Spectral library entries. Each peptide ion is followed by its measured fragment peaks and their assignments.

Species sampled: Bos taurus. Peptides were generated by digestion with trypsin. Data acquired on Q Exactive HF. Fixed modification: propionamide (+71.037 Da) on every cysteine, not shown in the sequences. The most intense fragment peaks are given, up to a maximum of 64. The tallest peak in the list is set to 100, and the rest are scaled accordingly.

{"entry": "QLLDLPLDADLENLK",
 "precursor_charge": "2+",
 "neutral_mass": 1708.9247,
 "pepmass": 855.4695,
 "mz": [120.081, 129.066, 129.102, 136.076, 147.112, 169.133, 173.128, 175.118, 183.149, 196.144, 197.128, 199.180, 201.123, 211.144, 214.155, 224.139, 225.122, 229.118, 242.149, 260.196, 310.212, 326.170, 337.223, 338.207, 342.201, 355.233, 357.176, 374.239, 386.214, 397.204, 407.228, 425.238, 452.248, 453.234, 470.260, 503.281, 512.231, 564.298, 565.334, 566.326, 583.345, 616.367, 617.363, 625.320, 731.390, 754.359, 802.432, 820.426, 846.466, 917.448, 981.472, 982.485, 1030.542, 1055.082, 1103.602, 1110.574, 1127.591, 1160.544, 1182.623, 1227.625, 1240.679, 1355.688, 1356.700, 1468.785],
 "intensity": [10, 5, 8, 5, 7, 5, 18, 6, 8, 11, 16, 5, 19, 5, 45, 12, 7, 19, 30, 5, 7, 10, 5, 17, 10, 14, 13, 9, 30, 5, 9, 8, 27, 35, 31, 6, 11, 9, 10, 6, 5, 16, 5, 5, 6, 6, 12, 5, 11, 11, 6, 8, 8, 5, 9, 8, 100, 6, 5, 5, 13, 12, 12, 14],
 "assignment": ["", "", "y1-H2O", "", "y1", "", "", "", "int LP-CO", "", "", "", "int LD-CO", "int LP", "a2", "b2-H2O", "b2-NH3", "int LD", "b2", "y2", "", "int DLP", "b3-H2O", "b3-NH3", "int LLD", "b3", "int LEN", "y3", "", "int PLDA", "", "", "b4-H2O", "b4-NH3", "b4", "y4", "int PLDAD", "y10(2+)", "b5-H2O", "", "b5", "y5", "", "int PLDADL", "y6", "", "y7", "", "precursor-H2O(2+)", "y8", "", "", "y9", "", "", "y10-NH3", "y10", "", "", "", "y11", "y12", "y12 13C", "y13"]}
Reliability: 99%

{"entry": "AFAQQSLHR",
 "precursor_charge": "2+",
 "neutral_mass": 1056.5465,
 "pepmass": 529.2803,
 "mz": [74.061, 84.045, 84.081, 86.097, 89.071, 101.071, 110.071, 110.386, 120.081, 129.103, 130.098, 136.076, 147.113, 157.134, 175.119, 183.078, 185.128, 191.118, 200.103, 219.113, 261.391, 290.149, 311.679, 312.177, 319.162, 375.703, 402.707, 418.578, 420.229, 425.262, 493.759, 512.297, 513.279, 519.747, 520.239, 593.222, 617.287, 618.303, 640.353, 751.382, 760.168, 768.406, 774.405, 780.059, 839.448],
 "intensity": [8, 21, 26, 44, 10, 18, 24, 9, 56, 47, 9, 19, 20, 10, 51, 10, 14, 100, 22, 86, 9, 21, 10, 14, 9, 17, 12, 11, 42, 15, 17, 42, 10, 12, 20, 11, 11, 11, 45, 13, 14, 25, 15, 10, 46],
 "assignment": ["", "immonium Q-NH3", "", "immonium L/I", "", "immonium Q", "immonium H", "", "immonium F", "", "", "", "", "", "y1", "", "", "a2", "int AQ", "b2", "", "b3", "", "y2", "", "y6-H2O(2+)", "", "", "y7(2+)", "y3", "y8(2+)", "y4", "", "", "", "", "", "", "y5", "y6-NH3", "", "y6", "", "", "y7"]}
Reliability: 99%

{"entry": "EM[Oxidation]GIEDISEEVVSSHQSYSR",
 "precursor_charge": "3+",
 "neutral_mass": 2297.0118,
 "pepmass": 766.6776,
 "mz": [167.081, 171.113, 175.117, 181.397, 195.077, 196.060, 215.103, 259.073, 303.550, 316.096, 371.097, 401.184, 429.178, 464.312, 640.308, 686.013, 747.840, 748.358, 804.376, 862.394, 864.401, 917.417, 926.425, 951.426, 1011.466, 1050.498, 1086.576, 1149.560],
 "intensity": [22, 21, 21, 18, 25, 23, 22, 31, 26, 78, 22, 100, 22, 24, 32, 20, 69, 30, 38, 44, 30, 24, 63, 88, 38, 64, 23, 39],
 "assignment": ["", "int GI", "y1", "", "", "", "", "b2-H2O", "", "b3-H2O", "", "", "b4-H2O", "", "y5", "", "y13(2+)", "", "y14(2+)", "", "y7", "y16-H2O(2+)", "y16(2+)", "y8", "y18(2+)", "y9", "", "y10"]}
Reliability: 99%